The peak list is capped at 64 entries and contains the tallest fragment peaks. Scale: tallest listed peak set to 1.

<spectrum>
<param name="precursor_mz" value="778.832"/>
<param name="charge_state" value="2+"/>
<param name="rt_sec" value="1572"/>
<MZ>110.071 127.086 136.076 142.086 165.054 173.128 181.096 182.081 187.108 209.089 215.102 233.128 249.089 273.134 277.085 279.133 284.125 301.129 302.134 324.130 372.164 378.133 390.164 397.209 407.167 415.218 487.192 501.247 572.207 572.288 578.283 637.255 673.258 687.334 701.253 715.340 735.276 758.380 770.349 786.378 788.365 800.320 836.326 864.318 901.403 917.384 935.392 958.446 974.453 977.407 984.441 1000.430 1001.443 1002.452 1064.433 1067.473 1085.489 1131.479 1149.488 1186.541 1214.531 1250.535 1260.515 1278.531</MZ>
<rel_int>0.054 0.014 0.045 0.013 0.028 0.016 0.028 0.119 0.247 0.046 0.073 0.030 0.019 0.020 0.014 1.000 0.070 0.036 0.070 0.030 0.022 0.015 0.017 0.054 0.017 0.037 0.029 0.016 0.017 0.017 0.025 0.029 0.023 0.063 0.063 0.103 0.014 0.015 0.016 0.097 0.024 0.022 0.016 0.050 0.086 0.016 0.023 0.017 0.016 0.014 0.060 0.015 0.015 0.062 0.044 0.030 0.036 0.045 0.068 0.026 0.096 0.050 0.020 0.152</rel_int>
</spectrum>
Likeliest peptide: DVSIYHADTM[Oxidation]EPY (0.99)
PTMs: oxidation on M10
Calculated monoisotopic mass: 1555.6501 Da
Intensity explained: 80%
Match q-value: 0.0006
Protein match: Larval serum protein 1 beta chain (Lsp1beta, P11996)
Position in protein: 750-762
Precursor neutral mass: 1555.649 Da
Cleavage: one end was not made by the enzyme
Fragment annotation: imm H = 110.071 | imm Y = 136.076 | y1 = 182.081 | a2 = 187.108 | b2 = 215.102 | internal TM[Oxidation] = 249.089 | internal YH-CO = 273.134 | internal M[Oxidation]E = 277.085 | y2 = 279.133 | b3-H2O = 284.125 | internal YH = 301.129 | b3 = 302.134 | internal HAD = 324.130 | internal YHA = 372.164 | internal TM[Oxidation]E = 378.133 | y3-H2O = 390.164 | b4-H2O = 397.209 | b4 = 415.218 | internal YHAD = 487.192 | internal SIYH = 501.247 | b5 = 578.283 | b6 = 715.340 | a7 = 758.380 | b7 = 786.378 | b8 = 901.403 | a9 = 974.453 | b9-H2O = 984.441 | b9 = 1002.452 | b10-CH4SO = 1085.489 | b10-H2O = 1131.479 | b10 = 1149.488 | b11-CH4SO = 1214.531 | a11 = 1250.535 | b11-H2O = 1260.515 | b11 = 1278.531

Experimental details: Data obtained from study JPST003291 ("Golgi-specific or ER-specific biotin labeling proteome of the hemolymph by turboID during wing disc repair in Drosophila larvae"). Species sampled: Drosophila melanogaster. Sample conditions: material: larval hemolymph; genotype: fat body Mgat2-V5-TurboID (Golgi-targeted); treatment: wing disc ablation. For digestion, trypsin was used. Note that the data were acquired on Q Exactive with HCD fragmentation.